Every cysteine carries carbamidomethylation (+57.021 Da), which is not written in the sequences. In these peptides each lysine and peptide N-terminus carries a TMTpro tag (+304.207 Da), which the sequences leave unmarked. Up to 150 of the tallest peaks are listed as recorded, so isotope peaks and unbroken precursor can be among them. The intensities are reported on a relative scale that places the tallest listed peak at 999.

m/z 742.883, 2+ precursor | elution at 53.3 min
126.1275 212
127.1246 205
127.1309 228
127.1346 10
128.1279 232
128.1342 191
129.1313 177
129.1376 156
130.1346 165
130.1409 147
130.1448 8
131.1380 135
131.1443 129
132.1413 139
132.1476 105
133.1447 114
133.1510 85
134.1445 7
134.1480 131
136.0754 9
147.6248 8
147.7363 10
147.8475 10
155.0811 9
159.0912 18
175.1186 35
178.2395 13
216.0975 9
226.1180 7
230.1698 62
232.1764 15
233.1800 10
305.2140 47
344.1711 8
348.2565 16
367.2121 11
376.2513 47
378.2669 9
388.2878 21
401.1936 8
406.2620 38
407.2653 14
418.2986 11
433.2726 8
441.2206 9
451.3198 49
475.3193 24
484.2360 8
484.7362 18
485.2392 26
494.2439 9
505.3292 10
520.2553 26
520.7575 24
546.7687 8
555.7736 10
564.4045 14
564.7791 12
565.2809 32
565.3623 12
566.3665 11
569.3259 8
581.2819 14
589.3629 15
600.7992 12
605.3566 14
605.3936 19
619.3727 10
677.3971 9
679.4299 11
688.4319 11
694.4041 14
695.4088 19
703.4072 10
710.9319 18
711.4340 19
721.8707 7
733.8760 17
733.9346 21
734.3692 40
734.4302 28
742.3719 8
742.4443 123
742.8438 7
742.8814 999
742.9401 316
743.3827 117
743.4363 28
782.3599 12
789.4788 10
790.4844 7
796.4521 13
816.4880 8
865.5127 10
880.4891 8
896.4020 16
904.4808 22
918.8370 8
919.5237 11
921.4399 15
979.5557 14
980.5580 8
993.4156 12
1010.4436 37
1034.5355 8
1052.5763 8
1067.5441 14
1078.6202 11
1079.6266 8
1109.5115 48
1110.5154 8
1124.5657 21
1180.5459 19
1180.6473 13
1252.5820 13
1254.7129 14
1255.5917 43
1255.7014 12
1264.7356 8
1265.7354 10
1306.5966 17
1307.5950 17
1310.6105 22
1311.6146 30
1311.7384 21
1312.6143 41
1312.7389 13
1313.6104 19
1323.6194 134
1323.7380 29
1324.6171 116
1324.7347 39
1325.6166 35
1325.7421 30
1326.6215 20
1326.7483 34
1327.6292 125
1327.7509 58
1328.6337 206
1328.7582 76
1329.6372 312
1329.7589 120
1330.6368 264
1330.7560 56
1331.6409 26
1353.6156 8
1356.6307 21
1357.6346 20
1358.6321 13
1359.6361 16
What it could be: {"AVNNSNYGWR": 0.99}
Modifications: only the fixed ones
Molecular formula: C59[13C]7H98N18[15N]2O19
Bond coverage: 8 of 9
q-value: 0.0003
Organism: Homo sapiens
Measured neutral mass: 1483.751 Da
Stretches of unproven order: S5-N6
Peak assignments: y1 = 175.1186; y4 = 581.2819; y6 = 782.3599; y7 = 896.4020; y8 = 1010.4436; y9 = 1109.5115; b1 = 376.2513; b2 = 475.3193; b3 = 589.3629; b4 = 703.4072; b6 = 904.4808; b7 = 1067.5441; b8 = 1124.5657; y2-NH3 = 344.1711; y3-NH3 = 401.1936; y8-NH3 = 993.4156; a1 = 348.2565; precursor-H2O(2+) = 733.8760; precursor-NH3(2+) = 734.3692; precursor(2+) = 742.8814; imm Y = 136.0754; imm W = 159.0912; whole tag = 305.2140; reporter = 126.1275; reporter = 127.1246; reporter = 127.1309; reporter = 127.1346; reporter = 128.1279; reporter = 128.1342; reporter = 129.1313; reporter = 129.1376; reporter = 130.1346; reporter = 130.1409; reporter = 130.1448; reporter = 131.1380; reporter = 131.1443; reporter = 132.1413; reporter = 132.1476; reporter = 133.1447; reporter = 133.1510; reporter = 134.1445; reporter = 134.1480; precursor(2+) iso1 = 743.3827; y9 iso1 = 1110.5154

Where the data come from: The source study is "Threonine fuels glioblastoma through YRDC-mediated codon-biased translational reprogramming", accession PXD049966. The sample was sourced from Homo sapiens. Experimental condition: strain: GSC456; material: glioblastoma stem cells; health: glioblastoma; fraction: 04. Enzymatic digestion was performed using trypsin. Fragmentation by HCD; spectra measured on Orbitrap Fusion Lumos.